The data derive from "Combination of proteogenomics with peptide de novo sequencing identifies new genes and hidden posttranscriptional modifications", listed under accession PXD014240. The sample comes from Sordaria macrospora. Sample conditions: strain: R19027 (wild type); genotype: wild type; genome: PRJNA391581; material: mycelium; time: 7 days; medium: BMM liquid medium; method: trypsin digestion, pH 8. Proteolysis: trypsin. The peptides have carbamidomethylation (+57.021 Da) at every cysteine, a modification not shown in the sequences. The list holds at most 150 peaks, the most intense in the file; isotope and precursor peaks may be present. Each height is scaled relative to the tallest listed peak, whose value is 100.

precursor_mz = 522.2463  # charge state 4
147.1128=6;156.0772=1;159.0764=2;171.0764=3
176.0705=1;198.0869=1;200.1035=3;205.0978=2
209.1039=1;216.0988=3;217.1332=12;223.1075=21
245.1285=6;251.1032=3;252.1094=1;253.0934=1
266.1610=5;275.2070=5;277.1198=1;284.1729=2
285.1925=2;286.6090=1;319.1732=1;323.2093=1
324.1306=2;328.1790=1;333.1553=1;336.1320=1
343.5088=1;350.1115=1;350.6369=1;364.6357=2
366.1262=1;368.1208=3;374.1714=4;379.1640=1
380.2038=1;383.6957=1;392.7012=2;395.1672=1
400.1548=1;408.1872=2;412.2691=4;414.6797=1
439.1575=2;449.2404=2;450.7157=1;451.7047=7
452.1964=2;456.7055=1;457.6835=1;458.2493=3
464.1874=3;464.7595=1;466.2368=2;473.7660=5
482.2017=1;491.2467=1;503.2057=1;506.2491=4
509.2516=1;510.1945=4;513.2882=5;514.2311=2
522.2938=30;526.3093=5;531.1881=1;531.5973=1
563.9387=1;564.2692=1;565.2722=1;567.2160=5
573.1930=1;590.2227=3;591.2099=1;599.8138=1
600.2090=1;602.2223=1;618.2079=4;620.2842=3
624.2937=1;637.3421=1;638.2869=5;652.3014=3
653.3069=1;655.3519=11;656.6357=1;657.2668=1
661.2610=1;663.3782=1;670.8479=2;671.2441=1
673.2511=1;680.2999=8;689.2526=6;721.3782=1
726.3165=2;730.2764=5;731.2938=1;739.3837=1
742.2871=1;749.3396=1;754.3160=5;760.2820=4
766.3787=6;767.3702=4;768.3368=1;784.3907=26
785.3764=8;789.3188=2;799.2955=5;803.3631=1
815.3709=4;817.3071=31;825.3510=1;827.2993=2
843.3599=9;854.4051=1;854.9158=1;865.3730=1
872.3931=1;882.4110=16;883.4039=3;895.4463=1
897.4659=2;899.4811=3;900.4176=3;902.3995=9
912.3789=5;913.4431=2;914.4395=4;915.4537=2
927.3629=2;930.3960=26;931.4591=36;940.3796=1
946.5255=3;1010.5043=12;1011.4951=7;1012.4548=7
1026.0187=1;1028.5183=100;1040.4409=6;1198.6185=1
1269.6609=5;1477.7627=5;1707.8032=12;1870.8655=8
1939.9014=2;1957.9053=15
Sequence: GASYDDHAAGLPFEENHKK
Confidence in the match: very high, 99%
Could also be: n/a
Chemical formula: C91H132N26O31; Calculated mass: 2084.9552 Da; Precursor error: +0.4 ppm; Explained intensity: 63%; Backbone bonds with an ion: 16 of 18; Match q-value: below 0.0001; Protein: Nitronate monooxygenase domain-containing protein (SMACR_06122, A0A8S8ZWE9); Location: 309-327; Neutral mass: 2084.956 Da; Order taken from the database: G1-A2, G10-L11
Labelled peaks: 147.1128 -> y1 | 159.0764 -> int. AS | 198.0869 -> b3-18 | 200.1035 -> int. AAG | 209.1039 -> int. HA | 216.0988 -> b3 | 217.1332 -> int. PF-28 | 223.1075 -> int. SY-28 | 245.1285 -> int. PF | 251.1032 -> int. SY | 252.1094 -> int. NH | 253.0934 -> int. DH | 266.1610 -> int. HK | 275.2070 -> y2 | 277.1198 -> int. FE | 319.1732 -> y5-18(2+) | 324.1306 -> int. DHA | 328.1790 -> y5(2+) | 343.5088 -> y8(3+) | 364.6357 -> b7-18(2+) | 366.1262 -> int. SYD | 368.1208 -> int. DDH | 374.1714 -> int. PFE | 379.1640 -> b4 | 380.2038 -> int. NHK | 383.6957 -> y6-18(2+) | 392.7012 -> y6(2+) | 395.1672 -> int. DHAA | 400.1548 -> b8-18(2+) | 412.2691 -> y3 | 439.1575 -> int. DDHA | 464.1874 -> b10-18(2+) | 466.2368 -> y7(2+) | 506.2491 -> y8-17(2+) | 510.1945 -> int. EENH | 526.3093 -> y4 | 531.5973 -> y14(3+) | 591.2099 -> b6-18 | 599.8138 -> y10(2+) | 624.2937 -> y16(3+) | 637.3421 -> y5-18 | 655.3519 -> y5 | 670.8479 -> y12(2+) | 739.3837 -> y13(2+) | 754.3160 -> int. PFEENH | 766.3787 -> y6-18 | 767.3702 -> y6-17 | 784.3907 -> y6 | 789.3188 -> a8 | 799.2955 -> b8-18 | 817.3071 -> b8 | 854.4051 -> y15(2+) | 913.4431 -> y7-18 | 914.4395 -> y7-17 | 927.3629 -> b10-18 | 931.4591 -> y7 | 1010.5043 -> y8-18 | 1011.4951 -> y8-17 | 1028.5183 -> y8 | 1040.4409 -> b11-18 | 1198.6185 -> y10 | 1269.6609 -> y11 | 1477.7627 -> y13 | 1707.8032 -> y15 | 1870.8655 -> y16 | 1939.9014 -> y17-18 | 1957.9053 -> y17